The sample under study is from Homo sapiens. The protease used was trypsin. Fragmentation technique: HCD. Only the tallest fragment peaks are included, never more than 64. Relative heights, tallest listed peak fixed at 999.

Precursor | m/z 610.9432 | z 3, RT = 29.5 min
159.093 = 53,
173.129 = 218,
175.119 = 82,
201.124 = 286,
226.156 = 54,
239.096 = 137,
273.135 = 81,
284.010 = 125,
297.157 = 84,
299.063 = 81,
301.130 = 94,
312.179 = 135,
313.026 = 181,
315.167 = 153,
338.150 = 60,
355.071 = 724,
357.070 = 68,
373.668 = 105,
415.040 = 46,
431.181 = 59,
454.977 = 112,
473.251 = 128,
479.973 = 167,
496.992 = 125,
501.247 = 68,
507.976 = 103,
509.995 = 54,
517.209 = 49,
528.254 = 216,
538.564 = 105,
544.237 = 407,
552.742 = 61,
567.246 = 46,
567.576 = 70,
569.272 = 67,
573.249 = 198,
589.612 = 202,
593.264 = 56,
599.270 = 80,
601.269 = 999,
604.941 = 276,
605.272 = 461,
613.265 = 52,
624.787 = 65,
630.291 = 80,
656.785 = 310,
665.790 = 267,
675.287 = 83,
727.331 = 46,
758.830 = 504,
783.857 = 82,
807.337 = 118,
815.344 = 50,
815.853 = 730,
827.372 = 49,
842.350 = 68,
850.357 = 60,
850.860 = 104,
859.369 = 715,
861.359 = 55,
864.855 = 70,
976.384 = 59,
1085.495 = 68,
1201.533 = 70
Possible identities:
- LSNWEPKDDAM(+15.99)SEHR (0.99)
PTMs: oxidation on M11; Molecular formula: C76H115N23O28S; Monoisotopic mass: 1829.8003 Da; Error: +4.1 ppm; Share of listed intensity explained: 76%; From protein: Baculoviral IAP repeat-containing protein 2 (BIRC2, Q13490); Order not fixed by the main ion series: S12-E13
Matched peaks: y10^2 601.269 | y13^2 815.853 | y14^2 859.369 | y12^2 758.830 | p-NH3^3 605.272 | y13^3 544.237 | y11-H2O^2 656.785 | b2 201.124 | p-H2O^3 604.941 | y11^2 665.790 | a2 173.129 | y4 528.254 | p-CH4SO^3 589.612 | y14^3 573.249 | b3 315.167 | y2 312.179 | a4 473.251 | y13-NH3^2 807.337 | y6^2 373.668 | y14-NH3^2 850.860 | int(NW) 301.130 | b3-H2O 297.157 | y5 675.287 | y13-CH4SO^2 783.857 | y1 175.119 | int(NW-CO) 273.135 | b5 630.291 | y10 1201.533 | b4 501.247 | b9 1085.495 | y10-CH4SO^2 569.272 | y9^2 552.742 | y14-H2O^2 850.357 | y5^2 338.150 | y8 976.384 | y7^2 431.181 | y7 861.359 | int(PK) 226.156 | Imm-W 159.093 | b5-NH3 613.265 | int(SNWE) 517.209 | y14-CH4SO^2 827.372